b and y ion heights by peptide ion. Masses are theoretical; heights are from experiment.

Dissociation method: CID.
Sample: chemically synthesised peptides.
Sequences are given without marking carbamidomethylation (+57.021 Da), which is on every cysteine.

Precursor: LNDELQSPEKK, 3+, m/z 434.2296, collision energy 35
138.108 22 y2²⁺
147.113 13 y1
202.629 1 y3²⁺
228.134 157 b2
251.155 26 y4²⁺
275.208 152 y2
294.671 59 y5²⁺
343.161 35 b3
358.701 73 y6²⁺
404.250 7 y3
415.243 228 y7²⁺
472.204 46 b4
479.764 175 y8²⁺
501.303 60 y4
537.277 999 y9²⁺
577.788 9 b10²⁺
585.288 61 b5
588.335 88 y5
594.299 804 y10²⁺
713.346 38 b6
716.394 18 y6
800.378 16 b7
829.478 6 y7
897.431 3 b8
958.520 1 y8
1026.474 10 b9

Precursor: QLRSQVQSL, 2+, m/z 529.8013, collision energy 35
219.134 422 y2
242.150 34 b2
243.145 14 b4²⁺
307.174 5 b5²⁺
347.193 270 y3
356.709 46 b6²⁺
398.251 95 b3
409.230 44 y7²⁺
420.738 585 b7²⁺
446.261 163 y4
464.254 999 b8²⁺
485.283 52 b4
574.320 11 y5
613.342 146 b5
661.352 53 y6
712.410 483 b6
817.453 104 y7
840.469 623 b7
927.501 27 b8
930.537 9 y8

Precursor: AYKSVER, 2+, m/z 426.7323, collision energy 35
175.119 338 y1
235.108 103 b2
275.155 5 b5²⁺
304.162 55 y2
309.682 522 y5²⁺
363.203 49 b3
391.214 459 y6²⁺
403.230 275 y3
450.235 296 b4
490.262 999 y4
549.303 27 b5
618.357 629 y5
678.346 111 b6
781.420 24 y6

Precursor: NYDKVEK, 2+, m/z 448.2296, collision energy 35
147.113 104 y1
252.163 3 y4²⁺
261.121 31 b4²⁺
276.155 80 y2
278.114 182 b2
309.676 12 y5²⁺
375.177 179 b6²⁺
375.224 179 y3
391.208 433 y6²⁺
393.140 93 b3
503.319 197 y4
521.235 24 b4
618.346 999 y5
620.304 72 b5
749.346 241 b6
781.409 140 y6

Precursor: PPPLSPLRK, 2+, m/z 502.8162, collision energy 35
147.113 3 y1
195.113 53 b2
257.179 1 y4²⁺
292.166 9 b3
300.695 8 y5²⁺
303.214 2 y2
357.237 8 y6²⁺
405.763 417 y7²⁺
416.298 5 y3
429.763 51 b8²⁺
454.290 999 y8²⁺
492.282 27 b5
513.351 52 y4
589.334 4 b6
600.383 119 y5
702.419 5 b7
713.467 26 y6
810.520 350 y7
858.520 12 b8
907.572 32 y8

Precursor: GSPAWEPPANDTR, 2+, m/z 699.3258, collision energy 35
242.114 3 b3
276.167 31 y2
313.151 24 b4
337.167 1 y6²⁺
385.693 12 y7²⁺
391.194 6 y3
450.215 2 y8²⁺
499.230 145 b5
505.237 19 y4
543.254 34 y9²⁺
576.274 18 y5
578.773 7 y10²⁺
627.299 515 y11²⁺
628.273 572 b6
673.326 36 y6
725.325 8 b7
770.379 999 y7
822.378 5 b8
893.415 10 b9
899.422 265 y8
1007.458 11 b10
1085.501 102 y9
1122.485 40 b11
1156.538 7 y10
1223.533 6 b12

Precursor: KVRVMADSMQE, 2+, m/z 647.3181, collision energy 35
228.171 8 b2
276.119 111 y2
307.694 2 b5²⁺
343.213 3 b6²⁺
384.272 51 b3
400.726 10 b7²⁺
407.159 42 y3
444.242 32 b8²⁺
483.340 39 b4
494.192 100 y4
509.762 161 b9²⁺
573.792 999 b10²⁺
583.271 104 y10²⁺
609.218 31 y5
614.381 205 b5
680.256 39 y6
685.418 100 b6
800.445 494 b7
811.296 25 y7
887.477 70 b8
910.365 29 y8
1018.517 400 b9
1066.466 51 y9
1146.576 46 b10
1165.534 100 y10

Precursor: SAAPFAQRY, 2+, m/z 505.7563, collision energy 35
159.076 41 b2
182.081 74 y1
230.114 112 b3
269.143 1 y4²⁺
327.166 7 b4
338.182 31 y2
342.677 10 y5²⁺
391.203 999 y6²⁺
415.219 149 b8²⁺
426.722 535 y7²⁺
462.240 3 y8²⁺
466.241 46 y3
474.235 32 b5
537.278 60 y4
545.272 30 b6
673.330 15 b7
684.346 35 y5
781.399 394 y6
829.432 221 b8
852.436 60 y7
923.473 1 y8

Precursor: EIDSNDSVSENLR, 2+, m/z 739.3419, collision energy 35
243.134 11 b2
288.203 30 y2
358.161 9 b3
359.198 2 y6²⁺
402.246 139 y3
445.193 9 b4
460.228 2 y8²⁺
517.249 5 y9²⁺
531.289 127 y4
559.236 18 b5
560.765 24 y10²⁺
618.279 999 y11²⁺
618.321 999 y5
674.263 64 b6
717.389 168 y6
761.295 18 b7
804.421 241 y7
860.363 97 b8
919.448 195 y8
947.395 15 b9
1033.491 104 y9
1076.438 26 b10
1120.523 95 y10
1190.481 11 b11
1235.550 161 y11
1303.565 28 b12
1348.634 1 y12